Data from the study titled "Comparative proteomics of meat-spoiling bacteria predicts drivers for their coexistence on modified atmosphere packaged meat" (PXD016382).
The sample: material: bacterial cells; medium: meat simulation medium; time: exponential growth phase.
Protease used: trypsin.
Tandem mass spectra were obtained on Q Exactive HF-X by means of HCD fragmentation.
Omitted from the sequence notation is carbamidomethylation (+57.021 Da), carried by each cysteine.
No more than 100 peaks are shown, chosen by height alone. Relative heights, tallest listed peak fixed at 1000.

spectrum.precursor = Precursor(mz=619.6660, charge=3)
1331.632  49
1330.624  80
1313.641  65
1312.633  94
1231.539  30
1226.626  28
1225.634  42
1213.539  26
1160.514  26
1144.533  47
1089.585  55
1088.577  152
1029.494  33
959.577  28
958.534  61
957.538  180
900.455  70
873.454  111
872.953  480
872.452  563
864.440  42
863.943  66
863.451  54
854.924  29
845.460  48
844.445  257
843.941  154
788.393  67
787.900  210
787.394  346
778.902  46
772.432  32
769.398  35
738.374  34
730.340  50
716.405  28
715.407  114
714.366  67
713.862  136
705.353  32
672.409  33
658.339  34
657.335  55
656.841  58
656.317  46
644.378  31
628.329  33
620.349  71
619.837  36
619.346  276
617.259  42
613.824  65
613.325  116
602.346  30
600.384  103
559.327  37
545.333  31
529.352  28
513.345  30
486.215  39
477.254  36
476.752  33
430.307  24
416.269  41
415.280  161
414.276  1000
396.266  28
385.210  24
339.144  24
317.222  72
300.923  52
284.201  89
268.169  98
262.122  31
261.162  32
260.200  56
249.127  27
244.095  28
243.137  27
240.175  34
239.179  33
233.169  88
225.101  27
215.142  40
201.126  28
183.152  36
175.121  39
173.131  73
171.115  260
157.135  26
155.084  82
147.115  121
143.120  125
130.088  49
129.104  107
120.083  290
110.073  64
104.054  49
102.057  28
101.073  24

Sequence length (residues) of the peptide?
Number of residues: 17.

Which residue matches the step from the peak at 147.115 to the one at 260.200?
gap=113.085; residue=leucine or isoleucine (L/I); residue mass=113.084

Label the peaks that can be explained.
147.115 y1 +K, 260.200 y2 +L, 317.222 y3 +G, 414.276 y4 +P, 513.345 y5 +V, 600.384 y6 +S, 715.407 y7 +D, 844.445 y8 +E, 957.538 y9 +L, 1088.577 y10 +M, 1225.634 y11 +H, 613.325 y11^2, 656.841 y12^2 +S, 713.862 y13^2 +N, 787.394 y14^2 +F, 843.941 y15^2 +L, 872.452 y16^2 +G, 171.115 b2 +IG, 284.201 b3 +L, 385.210 b7^2, 900.455 b8 +M, 129.104 y1-H2O, 130.088 y1-NH3, 396.266 y4-H2O, 705.353 y13-NH3^2, 863.451 y16-H2O^2, 863.943 y16-NH3^2, 143.120 a2, 155.084 PG internal, 215.142 LE-CO internal, 225.101 SH internal, 233.169 LF-CO internal, 243.137 LE internal, 261.162 LF internal, 262.122 FN internal, 268.169 PGL internal, 339.144 NSH internal, 486.215 FNSH internal, 102.057 E immonium, 104.054 M immonium, 110.073 H immonium, 120.083 F immonium, 415.280 y4 isotope, 613.824 y11^2 isotope, 714.366 y13^2 isotope, 716.405 y7 isotope, 787.900 y14^2 isotope, 864.440 y16-NH3^2 isotope, 872.953 y16^2 isotope, 873.454 y16^2 2nd isotope, 958.534 y9 isotope, 1089.585 y10 isotope

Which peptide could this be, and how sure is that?
IGLFNSHMLEDSVPGLK
P(correct): 0.99